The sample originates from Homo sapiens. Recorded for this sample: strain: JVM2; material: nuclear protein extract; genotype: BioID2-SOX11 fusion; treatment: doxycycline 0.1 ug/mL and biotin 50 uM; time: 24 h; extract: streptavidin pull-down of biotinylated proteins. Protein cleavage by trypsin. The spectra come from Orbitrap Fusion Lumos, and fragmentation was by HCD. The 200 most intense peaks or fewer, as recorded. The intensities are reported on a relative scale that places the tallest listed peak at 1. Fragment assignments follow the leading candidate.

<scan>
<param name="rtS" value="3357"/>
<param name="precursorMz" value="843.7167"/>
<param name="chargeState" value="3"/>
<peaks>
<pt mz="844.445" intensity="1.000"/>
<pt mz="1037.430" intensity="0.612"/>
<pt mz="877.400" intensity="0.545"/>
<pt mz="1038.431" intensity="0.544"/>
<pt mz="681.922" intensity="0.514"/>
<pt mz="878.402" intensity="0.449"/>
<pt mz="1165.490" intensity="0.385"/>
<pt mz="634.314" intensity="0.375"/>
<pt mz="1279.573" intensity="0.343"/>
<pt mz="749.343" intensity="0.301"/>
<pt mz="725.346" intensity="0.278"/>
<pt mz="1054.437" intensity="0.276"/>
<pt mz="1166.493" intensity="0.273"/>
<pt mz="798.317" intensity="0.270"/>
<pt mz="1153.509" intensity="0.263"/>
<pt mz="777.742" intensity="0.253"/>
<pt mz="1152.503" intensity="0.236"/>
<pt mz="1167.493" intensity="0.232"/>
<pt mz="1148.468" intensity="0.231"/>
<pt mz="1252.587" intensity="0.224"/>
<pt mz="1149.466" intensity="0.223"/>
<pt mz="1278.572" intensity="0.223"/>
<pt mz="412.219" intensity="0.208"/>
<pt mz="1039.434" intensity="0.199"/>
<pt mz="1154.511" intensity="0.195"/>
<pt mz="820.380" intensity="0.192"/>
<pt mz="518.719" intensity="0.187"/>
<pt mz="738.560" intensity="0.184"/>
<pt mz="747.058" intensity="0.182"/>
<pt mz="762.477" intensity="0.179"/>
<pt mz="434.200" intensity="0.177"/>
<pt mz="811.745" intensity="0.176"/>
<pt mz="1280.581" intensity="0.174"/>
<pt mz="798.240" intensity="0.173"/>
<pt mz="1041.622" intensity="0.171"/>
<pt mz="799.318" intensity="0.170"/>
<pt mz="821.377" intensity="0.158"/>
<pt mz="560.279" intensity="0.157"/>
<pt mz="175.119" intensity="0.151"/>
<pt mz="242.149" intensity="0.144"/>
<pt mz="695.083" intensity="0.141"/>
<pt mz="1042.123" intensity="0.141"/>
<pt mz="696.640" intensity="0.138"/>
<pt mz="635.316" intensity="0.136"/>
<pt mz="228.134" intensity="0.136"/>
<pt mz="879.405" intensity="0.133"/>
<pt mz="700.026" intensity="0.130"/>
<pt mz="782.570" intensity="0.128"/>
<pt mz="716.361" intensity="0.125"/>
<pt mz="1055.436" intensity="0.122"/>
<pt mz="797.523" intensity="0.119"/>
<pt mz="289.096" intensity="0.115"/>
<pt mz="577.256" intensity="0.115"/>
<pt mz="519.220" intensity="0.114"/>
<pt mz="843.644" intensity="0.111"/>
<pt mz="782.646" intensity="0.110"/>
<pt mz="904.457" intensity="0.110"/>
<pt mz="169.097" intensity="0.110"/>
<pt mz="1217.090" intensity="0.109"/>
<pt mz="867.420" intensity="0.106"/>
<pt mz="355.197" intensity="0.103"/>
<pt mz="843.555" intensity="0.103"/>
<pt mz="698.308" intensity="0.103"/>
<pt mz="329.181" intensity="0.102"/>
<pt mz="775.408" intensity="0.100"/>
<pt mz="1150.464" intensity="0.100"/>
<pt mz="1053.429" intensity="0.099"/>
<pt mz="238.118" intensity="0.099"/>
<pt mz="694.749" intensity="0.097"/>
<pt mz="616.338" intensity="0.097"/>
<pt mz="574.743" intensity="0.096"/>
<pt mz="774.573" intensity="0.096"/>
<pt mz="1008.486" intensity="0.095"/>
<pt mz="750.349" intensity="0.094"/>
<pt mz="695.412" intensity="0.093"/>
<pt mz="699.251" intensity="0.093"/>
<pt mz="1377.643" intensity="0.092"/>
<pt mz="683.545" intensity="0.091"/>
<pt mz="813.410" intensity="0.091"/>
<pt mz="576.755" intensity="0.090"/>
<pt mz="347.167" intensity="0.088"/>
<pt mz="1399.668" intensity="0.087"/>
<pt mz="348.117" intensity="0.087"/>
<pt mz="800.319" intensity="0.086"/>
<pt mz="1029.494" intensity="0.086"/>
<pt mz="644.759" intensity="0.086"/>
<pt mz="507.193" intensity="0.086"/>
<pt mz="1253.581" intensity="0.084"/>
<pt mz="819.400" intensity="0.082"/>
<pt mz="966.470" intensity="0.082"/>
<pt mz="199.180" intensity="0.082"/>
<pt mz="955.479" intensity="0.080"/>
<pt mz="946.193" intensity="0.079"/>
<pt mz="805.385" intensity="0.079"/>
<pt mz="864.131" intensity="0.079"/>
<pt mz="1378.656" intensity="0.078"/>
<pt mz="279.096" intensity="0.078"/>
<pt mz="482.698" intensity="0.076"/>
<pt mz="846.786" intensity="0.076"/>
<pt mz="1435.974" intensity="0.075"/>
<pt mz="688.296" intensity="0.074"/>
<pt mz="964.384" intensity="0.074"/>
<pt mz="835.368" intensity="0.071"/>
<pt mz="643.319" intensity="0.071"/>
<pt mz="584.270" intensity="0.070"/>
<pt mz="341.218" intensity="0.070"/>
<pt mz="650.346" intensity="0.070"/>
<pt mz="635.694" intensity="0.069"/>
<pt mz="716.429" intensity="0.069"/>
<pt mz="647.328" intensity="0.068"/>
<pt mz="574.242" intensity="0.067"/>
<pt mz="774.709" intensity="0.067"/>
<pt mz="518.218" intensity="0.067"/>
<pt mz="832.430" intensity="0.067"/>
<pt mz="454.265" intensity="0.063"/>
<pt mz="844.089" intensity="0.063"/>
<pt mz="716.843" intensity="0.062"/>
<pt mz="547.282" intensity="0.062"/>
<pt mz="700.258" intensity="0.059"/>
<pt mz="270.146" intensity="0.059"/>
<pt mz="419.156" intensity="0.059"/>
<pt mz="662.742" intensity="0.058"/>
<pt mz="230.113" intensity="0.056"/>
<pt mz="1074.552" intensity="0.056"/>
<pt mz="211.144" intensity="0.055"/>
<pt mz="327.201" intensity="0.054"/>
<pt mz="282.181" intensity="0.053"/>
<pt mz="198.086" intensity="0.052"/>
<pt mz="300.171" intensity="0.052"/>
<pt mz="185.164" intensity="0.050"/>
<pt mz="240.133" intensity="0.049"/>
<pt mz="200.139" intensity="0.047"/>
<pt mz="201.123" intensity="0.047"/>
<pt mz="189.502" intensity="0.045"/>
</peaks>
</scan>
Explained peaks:
175.119,y1
347.167,y3
434.200,y4
547.282,y5
634.314,y6
749.343,y7
820.380,y8
877.400,y9
1037.430,y10
1165.490,y11
1278.572,y12
1377.643,y13
507.193,b4
798.317,b6
1053.429,b9
1152.503,b10
1148.468,y11-NH3
574.242,y11-H2O^2
964.384,b8-H2O
289.096,int. C[+57.0215]GA
341.218,int. VLQ
355.197,int. PSAV
454.265,int. PSAVV
635.316,y6 13C
750.349,y7 13C
799.318,b6 13C
800.319,b6 13C2
821.377,y8 13C
878.402,y9 13C
879.405,y9 13C2
1038.431,y10 13C
1039.434,y10 13C2
1149.466,y11-NH3 13C
1150.464,y11-NH3 13C2
1153.509,b10 13C
1154.511,b10 13C2
1166.493,y11 13C
1167.493,y11 13C2
1279.573,y12 13C
1280.581,y12 13C2
1378.656,y13 13C
Matches: {"VMEM[+15.9949]YQPSAVVLQC[+57.0215]GADSLSGDR": "55%", "VM[+15.9949]EMYQPSAVVLQC[+57.0215]GADSLSGDR": "40%"}
These differ only in where the modification sits.
Protein: Histone deacetylase 2 (HDAC2, Q92769)
Location: 249-271